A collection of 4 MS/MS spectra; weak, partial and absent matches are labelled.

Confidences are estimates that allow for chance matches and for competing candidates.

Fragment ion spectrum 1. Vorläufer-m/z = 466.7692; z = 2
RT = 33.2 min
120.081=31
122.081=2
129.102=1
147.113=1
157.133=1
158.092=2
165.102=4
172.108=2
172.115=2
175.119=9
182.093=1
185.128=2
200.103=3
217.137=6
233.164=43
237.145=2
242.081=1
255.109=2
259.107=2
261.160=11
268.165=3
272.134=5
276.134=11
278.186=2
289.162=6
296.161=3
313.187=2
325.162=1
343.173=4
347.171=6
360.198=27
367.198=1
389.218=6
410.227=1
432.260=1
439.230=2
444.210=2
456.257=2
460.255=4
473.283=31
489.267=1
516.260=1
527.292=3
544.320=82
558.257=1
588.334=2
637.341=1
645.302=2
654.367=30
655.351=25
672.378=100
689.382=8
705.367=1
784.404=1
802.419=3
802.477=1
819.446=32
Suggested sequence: IFQAIANR
Probability correct: 99%
Peaks accounted for:
120.081=31 <F immonium>
122.081=2 <?>
129.102=1 <?>
147.113=1 <?>
157.133=1 <int(AI-CO)>
158.092=2 <y1-NH3>
165.102=4 <?>
172.108=2 <int(QA-CO)>
172.115=2 <?>
175.119=9 <y1>
182.093=1 <?>
185.128=2 <int(AI)>
200.103=3 <int(QA)>
217.137=6 <?>
233.164=43 <a2>
237.145=2 <y4^2>
242.081=1 <?>
255.109=2 <?>
259.107=2 <?>
261.160=11 <b2>
268.165=3 <?>
272.134=5 <y2-NH3>
276.134=11 <int(FQ)>
278.186=2 <?>
289.162=6 <y2>
296.161=3 <?>
313.187=2 <int(QAI)>
325.162=1 <?>
343.173=4 <y3-NH3>
347.171=6 <int(FQA)>
360.198=27 <y3>
367.198=1 <?>
389.218=6 <b3>
410.227=1 <y7^2>
432.260=1 <a4>
439.230=2 <?>
444.210=2 <?>
456.257=2 <y4-NH3>
460.255=4 <b4>
473.283=31 <y4>
489.267=1 <?>
516.260=1 <?>
527.292=3 <y5-NH3>
544.320=82 <y5>
558.257=1 <?>
588.334=2 <?>
637.341=1 <?>
645.302=2 <?>
654.367=30 <?>
655.351=25 <y6-NH3>
672.378=100 <y6>
689.382=8 <?>
705.367=1 <?>
784.404=1 <?>
802.419=3 <y7-NH3>
802.477=1 <?>
819.446=32 <y7>

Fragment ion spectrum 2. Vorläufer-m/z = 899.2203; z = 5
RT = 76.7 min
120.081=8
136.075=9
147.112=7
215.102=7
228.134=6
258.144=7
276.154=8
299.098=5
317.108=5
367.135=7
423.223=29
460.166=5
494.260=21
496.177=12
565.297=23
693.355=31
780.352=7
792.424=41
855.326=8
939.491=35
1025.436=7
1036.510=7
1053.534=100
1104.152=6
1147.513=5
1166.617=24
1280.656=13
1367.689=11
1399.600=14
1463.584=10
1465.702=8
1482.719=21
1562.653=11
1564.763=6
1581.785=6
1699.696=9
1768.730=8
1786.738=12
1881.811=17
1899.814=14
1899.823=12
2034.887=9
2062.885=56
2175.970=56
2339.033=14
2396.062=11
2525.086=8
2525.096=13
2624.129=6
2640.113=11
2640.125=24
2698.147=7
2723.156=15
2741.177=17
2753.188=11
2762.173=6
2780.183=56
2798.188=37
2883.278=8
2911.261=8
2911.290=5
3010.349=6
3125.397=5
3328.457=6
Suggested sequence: DNHEMVEGIHDGEVHSLYLYGEDTGIVDSNINFVQAAFEK
Probability correct: 98%
Peaks accounted for:
120.081=8 <F immonium>
136.075=9 <Y immonium>
147.112=7 <y1>
215.102=7 <int(VD)>
228.134=6 <int(NI)>
258.144=7 <y2-H2O>
276.154=8 <y2>
299.098=5 <int(DSN-H2O)>
317.108=5 <int(DSN)>
367.135=7 <b3>
423.223=29 <y3>
460.166=5 <?>
494.260=21 <y4>
496.177=12 <b4>
565.297=23 <y5>
693.355=31 <y6>
780.352=7 <b20^3>
792.424=41 <y7>
855.326=8 <b7>
939.491=35 <y8>
1025.436=7 <b9>
1036.510=7 <y9-NH3>
1053.534=100 <y9>
1104.152=6 <?>
1147.513=5 <?>
1166.617=24 <y10>
1280.656=13 <y11>
1367.689=11 <y12>
1399.600=14 <b25^2>
1463.584=10 <b13>
1465.702=8 <y26^2>
1482.719=21 <y13>
1562.653=11 <b14>
1564.763=6 <y14-NH3>
1581.785=6 <y14>
1699.696=9 <b15>
1768.730=8 <b16-H2O>
1786.738=12 <b16>
1881.811=17 <b17-H2O>
1899.814=14 <?>
1899.823=12 <b17>
2034.887=9 <a18>
2062.885=56 <b18>
2175.970=56 <b19>
2339.033=14 <b20>
2396.062=11 <b21>
2525.086=8 <?>
2525.096=13 <b22>
2624.129=6 <?>
2640.113=11 <?>
2640.125=24 <b23>
2698.147=7 <?>
2723.156=15 <b24-H2O>
2741.177=17 <b24>
2753.188=11 <?>
2762.173=6 <?>
2780.183=56 <b25-H2O>
2798.188=37 <b25>
2883.278=8 <a26>
2911.261=8 <?>
2911.290=5 <b26>
3010.349=6 <b27>
3125.397=5 <b28>
3328.457=6 <?>

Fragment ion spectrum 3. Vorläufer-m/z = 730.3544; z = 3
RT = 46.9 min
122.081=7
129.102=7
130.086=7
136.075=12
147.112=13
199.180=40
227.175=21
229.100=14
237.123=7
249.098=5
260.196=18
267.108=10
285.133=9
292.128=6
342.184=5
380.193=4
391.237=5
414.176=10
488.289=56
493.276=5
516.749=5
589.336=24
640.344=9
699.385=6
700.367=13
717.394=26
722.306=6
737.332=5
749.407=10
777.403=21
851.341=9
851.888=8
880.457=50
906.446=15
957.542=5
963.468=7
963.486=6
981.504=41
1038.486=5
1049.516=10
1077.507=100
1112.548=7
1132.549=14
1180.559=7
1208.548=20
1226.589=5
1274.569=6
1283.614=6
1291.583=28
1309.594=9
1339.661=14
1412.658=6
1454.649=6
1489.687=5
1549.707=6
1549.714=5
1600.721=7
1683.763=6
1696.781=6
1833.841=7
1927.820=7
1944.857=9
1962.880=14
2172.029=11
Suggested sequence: LLEHFHEGNMTYQTPMIK
Probability correct: 50%
Runners-up: LLEHFHEGNMTYQTPMLK (confidence 50%)
These differ only by I and L, which have the same mass.
Peaks accounted for (top candidate):
122.081=7 <?>
129.102=7 <y1-H2O>
130.086=7 <y1-NH3>
136.075=12 <Y immonium>
147.112=13 <y1>
199.180=40 <a2>
227.175=21 <b2>
229.100=14 <int(PM)>
237.123=7 <?>
249.098=5 <int(EH-H2O)>
260.196=18 <y2>
267.108=10 <int(EH)>
285.133=9 <int(HF)>
292.128=6 <int(YQ)>
342.184=5 <int(PMI)>
380.193=4 <int(LEH)>
391.237=5 <y3>
414.176=10 <int(EHF)>
488.289=56 <y4>
493.276=5 <b4>
516.749=5 <?>
589.336=24 <y5>
640.344=9 <b5>
699.385=6 <y6-H2O>
700.367=13 <y6-NH3>
717.394=26 <y6>
722.306=6 <?>
737.332=5 <?>
749.407=10 <a6>
777.403=21 <b6>
851.341=9 <?>
851.888=8 <?>
880.457=50 <y7>
906.446=15 <b7>
957.542=5 <?>
963.468=7 <b8>
963.486=6 <y8-H2O>
981.504=41 <y8>
1038.486=5 <y17^2>
1049.516=10 <a9>
1077.507=100 <b9>
1112.548=7 <y9>
1132.549=14 <?>
1180.559=7 <a10>
1208.548=20 <b10>
1226.589=5 <y10>
1274.569=6 <?>
1283.614=6 <y11>
1291.583=28 <b11-H2O>
1309.594=9 <b11>
1339.661=14 <?>
1412.658=6 <y12>
1454.649=6 <b12-H2O>
1489.687=5 <?>
1549.707=6 <?>
1549.714=5 <y13>
1600.721=7 <b13>
1683.763=6 <b14-H2O>
1696.781=6 <y14>
1833.841=7 <y15>
1927.820=7 <?>
1944.857=9 <y16-H2O>
1962.880=14 <y16>
2172.029=11 <?>

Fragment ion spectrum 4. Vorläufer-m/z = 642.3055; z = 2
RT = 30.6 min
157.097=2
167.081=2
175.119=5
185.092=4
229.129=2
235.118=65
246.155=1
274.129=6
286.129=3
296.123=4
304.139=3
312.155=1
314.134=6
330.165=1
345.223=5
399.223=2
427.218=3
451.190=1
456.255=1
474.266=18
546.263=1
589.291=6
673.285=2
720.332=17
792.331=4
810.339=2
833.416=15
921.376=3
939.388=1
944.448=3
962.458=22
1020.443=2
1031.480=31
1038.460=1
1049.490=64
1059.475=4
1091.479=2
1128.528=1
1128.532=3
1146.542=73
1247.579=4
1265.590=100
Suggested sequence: HPSEIMDEVAR
Probability correct: 99%
Peaks accounted for:
157.097=2 <int(PS-CO)>
167.081=2 <int(PS-H2O)>
175.119=5 <y1>
185.092=4 <int(PS)>
229.129=2 <y2-NH3>
235.118=65 <b2>
246.155=1 <y2>
274.129=6 <?>
286.129=3 <?>
296.123=4 <int(PSE-H2O)>
304.139=3 <b3-H2O>
312.155=1 <int(SEI-H2O)>
314.134=6 <int(PSE)>
330.165=1 <int(SEI)>
345.223=5 <y3>
399.223=2 <?>
427.218=3 <int(PSEI)>
451.190=1 <b4>
456.255=1 <y4-H2O>
474.266=18 <y4>
546.263=1 <b5-H2O>
589.291=6 <y5>
673.285=2 <int(PSEIMD)>
720.332=17 <y6>
792.331=4 <b7-H2O>
810.339=2 <b7>
833.416=15 <y7>
921.376=3 <b8-H2O>
939.388=1 <b8>
944.448=3 <y8-H2O>
962.458=22 <y8>
1020.443=2 <b9-H2O>
1031.480=31 <y9-H2O>
1038.460=1 <b9>
1049.490=64 <y9>
1059.475=4 <?>
1091.479=2 <b10-H2O>
1128.528=1 <?>
1128.532=3 <y10-H2O>
1146.542=73 <y10>
1247.579=4 <?>
1265.590=100 <?>

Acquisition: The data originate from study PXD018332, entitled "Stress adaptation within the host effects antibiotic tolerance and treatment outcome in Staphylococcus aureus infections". The sample was prepared from Staphylococcus aureus. The study asks how host-mediated stress (acidic pH, neutrophils, murine abscesses) and antibiotic treatment promote antibiotic-tolerant persisters in Staphylococcus aureus. Proteomics of insoluble protein fractions was used to link protein aggregation with dormancy and regrowth. Insoluble protein fraction digested with trypsin by microwave-assisted digestion (60°C, 30 min), dried, dissolved in 0.1% formic acid; nanoAcquity UPLC coupled to Q Exactive, HCD fragmentation. Protease used: trypsin. Measurements were performed with Q Exactive as the instrument.